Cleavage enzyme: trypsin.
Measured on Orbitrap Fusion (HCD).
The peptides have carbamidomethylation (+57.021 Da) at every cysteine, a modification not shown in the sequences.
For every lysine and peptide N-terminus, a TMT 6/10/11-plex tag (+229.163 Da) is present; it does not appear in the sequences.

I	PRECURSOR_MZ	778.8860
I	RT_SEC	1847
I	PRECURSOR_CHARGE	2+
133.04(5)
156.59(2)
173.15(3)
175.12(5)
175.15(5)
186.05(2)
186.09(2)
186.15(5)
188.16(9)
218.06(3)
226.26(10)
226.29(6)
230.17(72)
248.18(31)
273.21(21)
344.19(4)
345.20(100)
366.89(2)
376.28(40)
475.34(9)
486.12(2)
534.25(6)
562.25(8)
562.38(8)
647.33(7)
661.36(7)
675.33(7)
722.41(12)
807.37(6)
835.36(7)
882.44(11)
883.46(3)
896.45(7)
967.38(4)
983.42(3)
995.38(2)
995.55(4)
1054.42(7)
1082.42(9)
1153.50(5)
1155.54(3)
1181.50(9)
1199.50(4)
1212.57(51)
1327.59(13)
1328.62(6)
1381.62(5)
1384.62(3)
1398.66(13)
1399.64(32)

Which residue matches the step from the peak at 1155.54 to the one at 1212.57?
The spacing of 57.03 matches glycine (G), whose residue mass is 57.02.

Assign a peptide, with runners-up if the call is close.
N[Deamidated]GCLCCSVK
Certainty: 0.99

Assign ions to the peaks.
b1 at 345.20, intact tag at 230.17, y8 at 1212.57, y1 at 376.28, y4 at 722.41, y5 at 882.44, y2 at 475.34, b8 at 1181.50, b7 at 1082.42, y3 at 562.38, b3 at 562.25, a4 at 647.33, b5 at 835.36, b4 at 675.33, a5 at 807.37, a3 at 534.25, a8 at 1153.50, immonium C(cam) at 133.04, y7 at 1155.54, int(GC) at 218.06, b6 at 995.38

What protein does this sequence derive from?
Zinc-regulated GTPase metalloprotein activator 1E (ZNG1E, Q5RIA9), residues 105 to 113 (shared; other genes: 4).

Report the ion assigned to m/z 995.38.
The ion observed at m/z 995.38 is b6. It represents the first 6 residues (NGCLCC), charge 1+.